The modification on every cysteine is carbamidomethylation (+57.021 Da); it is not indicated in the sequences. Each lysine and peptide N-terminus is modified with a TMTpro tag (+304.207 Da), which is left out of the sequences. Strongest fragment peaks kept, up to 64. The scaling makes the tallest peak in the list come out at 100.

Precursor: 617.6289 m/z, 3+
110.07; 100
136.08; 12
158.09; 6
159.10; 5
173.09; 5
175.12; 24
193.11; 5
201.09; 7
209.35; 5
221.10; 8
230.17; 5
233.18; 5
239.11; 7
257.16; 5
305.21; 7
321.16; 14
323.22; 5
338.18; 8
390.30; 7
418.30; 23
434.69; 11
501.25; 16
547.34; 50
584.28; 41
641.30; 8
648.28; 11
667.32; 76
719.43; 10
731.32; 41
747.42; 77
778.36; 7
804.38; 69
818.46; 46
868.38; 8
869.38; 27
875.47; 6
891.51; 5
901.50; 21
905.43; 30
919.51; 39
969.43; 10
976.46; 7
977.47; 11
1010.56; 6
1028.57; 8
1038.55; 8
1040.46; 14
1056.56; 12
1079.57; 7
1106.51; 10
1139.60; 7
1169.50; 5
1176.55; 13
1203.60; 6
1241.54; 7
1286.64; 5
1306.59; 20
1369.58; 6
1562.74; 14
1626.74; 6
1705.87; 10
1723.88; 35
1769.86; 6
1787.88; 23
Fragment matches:
y1 175.12
y2 338.18
y3 501.25
y4 648.28
b1 418.30
b2 547.34
b4 747.42
b5 818.46
b6 919.51
b7 1056.56
b8 1203.60
y1-NH3 158.09
y2-NH3 321.16
y4-CH4SO 584.28
y5-CH4SO 731.32
y6-CH4SO 868.38
y7-CH4SO 969.43
y8-CH4SO 1040.46
y9-CH4SO 1169.50
y11-CH4SO 1369.58
b6-H2O 901.50
b7-H2O 1038.55
b8-CH4SO 1139.60
b9-CH4SO 1286.64
a1 390.30
a4 719.43
a6 891.51
a7 1028.57
AT internal 173.09
EA internal 201.09
TH-H2O internal 221.10
TH internal 239.11
imm(H) 110.07
imm(Y) 136.08
cleaved tag 305.21
Peptide: LEAEATHM[Oxidation]M[Oxidation]YYR (0.99)
Formula: C74[13C]7H124N18[15N]2O25S2
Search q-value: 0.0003
Source protein: NADH dehydrogenase [ubiquinone] 1 beta subcomplex subunit 5, mitochondrial (NDUFB5, A0A9F2NAB5)
Residues: 152-163
Organism: Python bivittatus
Measured neutral mass: 1849.865 Da
Residues whose order the peaks leave open: A3-E4

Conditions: Organism(s): Python bivittatus. Sample conditions: material: heart ventricle tissue; mixed: pooled feeding timepoints (TMT multiplex). The protease used was trypsin. Spectra from Q Exactive HF-X. Fragments with a clear isotope pattern were recalculated as singly charged ions.